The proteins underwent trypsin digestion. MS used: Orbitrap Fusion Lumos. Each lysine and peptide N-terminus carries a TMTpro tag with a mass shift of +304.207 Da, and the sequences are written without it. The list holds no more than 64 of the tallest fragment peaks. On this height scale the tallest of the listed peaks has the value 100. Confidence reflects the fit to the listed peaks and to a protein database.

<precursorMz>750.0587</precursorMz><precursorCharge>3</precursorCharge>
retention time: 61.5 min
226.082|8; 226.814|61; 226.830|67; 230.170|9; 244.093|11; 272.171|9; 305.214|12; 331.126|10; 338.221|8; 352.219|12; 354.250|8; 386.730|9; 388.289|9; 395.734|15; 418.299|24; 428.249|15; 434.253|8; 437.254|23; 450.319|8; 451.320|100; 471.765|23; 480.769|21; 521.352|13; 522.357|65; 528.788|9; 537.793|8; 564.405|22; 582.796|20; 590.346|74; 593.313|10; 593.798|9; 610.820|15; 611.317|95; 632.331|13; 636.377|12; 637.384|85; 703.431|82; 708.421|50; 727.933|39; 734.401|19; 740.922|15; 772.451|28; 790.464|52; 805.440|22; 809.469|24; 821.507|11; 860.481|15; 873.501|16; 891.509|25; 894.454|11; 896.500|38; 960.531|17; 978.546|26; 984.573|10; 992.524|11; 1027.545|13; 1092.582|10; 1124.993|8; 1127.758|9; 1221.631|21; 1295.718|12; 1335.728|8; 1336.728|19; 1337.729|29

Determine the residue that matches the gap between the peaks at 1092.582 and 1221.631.
Gap 129.049: glutamate (E), residue mass 129.043.

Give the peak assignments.
mz,ion
451.320,y1 +K
522.357,y2 +A
637.384,y3 +D
708.421,y4 +A
809.469,y5 +T
896.500,y6 +S
1027.545,y7 +M
418.299,b1 +I
590.346,b3 +GD
703.431,b4 +I
790.464,b5 +S
891.509,b6 +T
978.546,b7 +S
1092.582,b8 +N
1221.631,b9 +E
772.451,b5-18
873.501,b6-18
960.531,b7-18
226.082,internal NE-18
244.093,internal NE
331.126,internal SNE
305.214,intact tag

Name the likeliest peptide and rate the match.
#1 IGDISTSNEMSTADAK, probability 0.99

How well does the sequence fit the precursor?
We calculate m/z 750.0589, so the error is -0.3 ppm.